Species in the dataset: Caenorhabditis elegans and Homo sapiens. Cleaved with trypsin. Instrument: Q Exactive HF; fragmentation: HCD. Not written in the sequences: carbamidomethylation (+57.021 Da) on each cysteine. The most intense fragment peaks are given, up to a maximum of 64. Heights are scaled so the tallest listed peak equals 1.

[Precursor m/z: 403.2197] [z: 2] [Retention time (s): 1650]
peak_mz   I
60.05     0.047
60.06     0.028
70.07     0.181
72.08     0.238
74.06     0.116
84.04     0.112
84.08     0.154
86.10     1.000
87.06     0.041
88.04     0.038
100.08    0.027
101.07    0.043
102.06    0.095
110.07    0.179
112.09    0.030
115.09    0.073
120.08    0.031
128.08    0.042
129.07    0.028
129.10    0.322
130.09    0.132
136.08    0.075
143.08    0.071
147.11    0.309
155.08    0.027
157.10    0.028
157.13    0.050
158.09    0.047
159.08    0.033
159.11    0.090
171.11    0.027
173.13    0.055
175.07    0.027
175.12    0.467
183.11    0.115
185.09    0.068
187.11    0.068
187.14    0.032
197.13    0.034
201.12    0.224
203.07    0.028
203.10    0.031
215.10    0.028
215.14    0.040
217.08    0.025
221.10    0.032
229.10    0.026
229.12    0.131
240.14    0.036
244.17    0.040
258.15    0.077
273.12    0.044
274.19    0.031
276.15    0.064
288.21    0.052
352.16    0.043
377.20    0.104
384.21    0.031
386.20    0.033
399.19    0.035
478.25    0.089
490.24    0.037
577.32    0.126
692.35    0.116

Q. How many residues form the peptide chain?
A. 7 amino acid residues.

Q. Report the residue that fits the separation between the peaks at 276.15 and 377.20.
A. Between the peaks lies a gap of 101.05, matching threonine (T), for which the residue mass is 101.05.

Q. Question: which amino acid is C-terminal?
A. Lysine, symbol K.

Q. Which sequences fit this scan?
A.
1) LDVTTEK (almost certain)

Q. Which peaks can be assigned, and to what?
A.
86.10 immonium L/I
129.10 y1-H2O
147.11 y1
72.08 immonium V
201.12 a2
84.08 immonium K-NH3
130.09 y1-NH3
229.12 b2
577.32 y5
74.06 immonium T
692.35 y6
84.04 immonium E-H2O
377.20 y3
102.06 immonium E
478.25 y4
258.15 y2-H2O
185.09 internal TT-H2O
187.11 internal DV-CO
276.15 y2
88.04 immonium D
203.10 internal TT
215.10 internal DV